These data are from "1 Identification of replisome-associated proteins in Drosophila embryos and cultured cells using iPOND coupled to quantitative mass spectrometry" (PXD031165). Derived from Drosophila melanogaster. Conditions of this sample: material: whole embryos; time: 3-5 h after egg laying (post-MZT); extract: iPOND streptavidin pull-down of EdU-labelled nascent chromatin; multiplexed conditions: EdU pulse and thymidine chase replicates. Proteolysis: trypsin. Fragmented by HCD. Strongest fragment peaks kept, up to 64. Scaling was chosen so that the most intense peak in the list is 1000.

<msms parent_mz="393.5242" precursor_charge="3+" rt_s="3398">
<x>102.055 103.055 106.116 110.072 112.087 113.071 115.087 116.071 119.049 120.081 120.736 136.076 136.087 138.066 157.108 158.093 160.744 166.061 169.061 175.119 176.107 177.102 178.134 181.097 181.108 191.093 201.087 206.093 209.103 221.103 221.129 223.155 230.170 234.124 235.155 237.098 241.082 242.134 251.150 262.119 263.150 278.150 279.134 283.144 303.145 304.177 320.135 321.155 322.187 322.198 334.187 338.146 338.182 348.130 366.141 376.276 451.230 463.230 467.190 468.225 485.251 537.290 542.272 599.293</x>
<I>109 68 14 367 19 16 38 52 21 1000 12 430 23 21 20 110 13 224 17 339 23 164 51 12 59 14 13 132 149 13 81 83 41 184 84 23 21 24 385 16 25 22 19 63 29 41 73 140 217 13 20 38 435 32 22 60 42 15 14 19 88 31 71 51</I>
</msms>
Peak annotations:
y1 +R 175.12
y2 +Y 338.18
y3 +F 485.25
y4 +G 542.27
y5 +G 599.29
b2 +IH 251.15
b3 +A 322.19
b4 +E 451.23
y1-H2O 157.11
y1-NH3 158.09
y2-NH3 321.16
y3-NH3 468.23
b3-H2O 304.18
a2 223.16
HA-CO internal 181.11
AE internal 201.09
HA internal 209.10
GGF internal 262.12
HAE-H2O internal 320.14
HAE internal 338.15
HAEE internal 467.19
immonium E 102.06
immonium H 110.07
immonium R-NH3 112.09
immonium F 120.08
immonium Y 136.08
Rank 1: IHAEEGGFYR
P(correct): 99%
PTMs: none
Chemical formula: C53H75N15O16
Calculated mass: 1177.5516 Da
Mass error: -0.7 ppm
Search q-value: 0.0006
Neutral mass: 1177.551 Da
Residues the ladder does not order: I1-H2